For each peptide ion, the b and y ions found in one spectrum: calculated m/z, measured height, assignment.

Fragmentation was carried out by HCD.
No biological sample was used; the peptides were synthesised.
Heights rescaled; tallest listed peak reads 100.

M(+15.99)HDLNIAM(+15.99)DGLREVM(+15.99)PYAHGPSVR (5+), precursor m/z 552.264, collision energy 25
```text
1) 285.102 <2> (b2+)
2) 314.131 <7> (b5++)
3) 326.680 <4> (y6++)
4) 362.198 <1> (y7++)
5) 370.673 <9> (b6++)
6) 400.129 <3> (b3+)
7) 406.192 <5> (b7++)
8) 458.272 <2> (y4+)
9) 492.257 <9> (y9++)
10) 510.234 <1> (b13+++)
11) 515.294 <7> (y5+)
12) 543.284 <6> (y14+++)
13) 562.291 <16> (y15+++)
14) 565.774 <2> (y10++)
15) 600.633 <36> (y16+++)
16) 627.255 <44> (b5+)
17) 649.645 <100> (y17+++)
18) 673.324 <57> (y18+++)
19) 711.019 <4> (y19+++)
20) 723.390 <2> (y7+)
21) 740.340 <24> (b6+)
22) 811.377 <4> (b7+)
23) 900.446 <1> (y16++)
24) 983.506 <1> (y9+)
```

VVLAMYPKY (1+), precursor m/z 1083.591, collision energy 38
```text
1) 199.144 <80> (b2+)
2) 310.176 <38> (y2+)
3) 312.228 <100> (b3+)
4) 383.265 <54> (b4+)
5) 407.229 <47> (y3+)
6) 514.306 <6> (b5+)
7) 570.292 <8> (y4+)
```

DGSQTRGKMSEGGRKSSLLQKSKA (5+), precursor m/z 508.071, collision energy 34
```text
1) 173.056 <97> (b2+)
2) 217.142 <13> (y4++)
3) 218.150 <39> (y2+)
4) 260.088 <21> (b3+)
5) 281.171 <7> (y5++)
6) 305.182 <74> (y3+)
7) 337.713 <32> (y6++)
8) 433.277 <81> (y4+)
9) 453.940 <33> (y13+++)
10) 525.965 <72> (y15+++)
11) 561.336 <100> (y5+)
12) 621.643 <62> (b18+++)
13) 631.351 <17> (y18+++)
14) 659.337 <43> (b19+++)
15) 680.407 <42> (y13++)
16) 744.928 <16> (y14++)
17) 788.444 <46> (y15++)
```

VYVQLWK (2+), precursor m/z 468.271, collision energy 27
```text
1) 147.113 <5> (y1+)
2) 263.139 <31> (b2+)
3) 333.192 <14> (y2+)
4) 337.205 <3> (y5++)
5) 362.207 <2> (b3+)
6) 418.737 <4> (y6++)
7) 446.276 <12> (y3+)
8) 490.266 <1> (b4+)
9) 574.335 <17> (y4+)
10) 603.350 <1> (b5+)
11) 673.403 <100> (y5+)
12) 789.429 <1> (b6+)
13) 836.466 <49> (y6+)
```

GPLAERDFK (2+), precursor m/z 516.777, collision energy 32
```text
1) 147.113 <27> (y1+)
2) 155.081 <70> (b2+)
3) 268.166 <17> (b3+)
4) 294.181 <82> (y2+)
5) 339.203 <4> (b4+)
6) 370.190 <1> (b7++)
7) 383.198 <2> (y6++)
8) 409.208 <2> (y3+)
9) 439.740 <3> (y7++)
10) 443.725 <1> (b8++)
11) 468.245 <1> (b5+)
12) 488.267 <22> (y8++)
13) 565.309 <12> (y4+)
14) 624.346 <4> (b6+)
15) 694.352 <26> (y5+)
16) 739.373 <100> (b7+)
17) 765.389 <86> (y6+)
18) 878.473 <54> (y7+)
19) 886.442 <13> (b8+)
20) 975.526 <1> (y8+)
```

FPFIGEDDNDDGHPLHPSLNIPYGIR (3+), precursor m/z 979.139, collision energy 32
```text
1) 175.119 <8> (y1+)
2) 245.128 <58> (b2+)
3) 345.224 <3> (y3+)
4) 392.197 <33> (b3+)
5) 505.281 <10> (b4+)
6) 565.322 <5> (y10++)
7) 605.341 <17> (y5+)
8) 633.851 <11> (y11++)
9) 691.345 <2> (b6+)
10) 718.425 <4> (y6+)
11) 730.292 <4> (b13++)
12) 738.920 <16> (y13++)
13) 806.372 <2> (b7+)
14) 807.449 <2> (y14++)
15) 832.468 <6> (y7+)
16) 835.360 <4> (b15++)
17) 835.960 <15> (y15++)
18) 893.473 <7> (y16++)
19) 903.890 <6> (b16++)
20) 945.552 <4> (y8+)
21) 950.987 <3> (y17++)
22) 1008.008 <9> (y18++)
23) 1032.584 <6> (y9+)
24) 1065.522 <6> (y19++)
25) 1123.035 <9> (y20++)
26) 1129.636 <100> (y10+)
27) 1150.469 <2> (b10+)
28) 1187.557 <8> (y21++)
29) 1216.067 <44> (y22++)
30) 1265.496 <2> (b11+)
31) 1266.695 <16> (y11+)
32) 1272.609 <14> (y23++)
33) 1346.144 <10> (y24++)
34) 1379.779 <4> (y12+)
35) 1394.670 <1> (y25++)
36) 1459.576 <5> (b13+)
37) 1476.832 <28> (y13+)
38) 1669.713 <2> (b15+)
```

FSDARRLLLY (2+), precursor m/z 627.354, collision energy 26
```text
1) 182.081 <11> (y1+)
2) 235.108 <1> (b2+)
3) 295.165 <7> (y2+)
4) 350.135 <1> (b3+)
5) 367.191 <3> (b6++)
6) 417.271 <1> (y6++)
7) 421.172 <2> (b4+)
8) 423.733 <2> (b7++)
9) 452.790 <100> (y7++)
10) 480.275 <6> (b8++)
11) 510.303 <6> (y8++)
12) 536.817 <21> (b9++)
13) 553.819 <2> (y9++)
14) 577.273 <2> (b5+)
15) 677.434 <2> (y5+)
16) 733.374 <1> (b6+)
```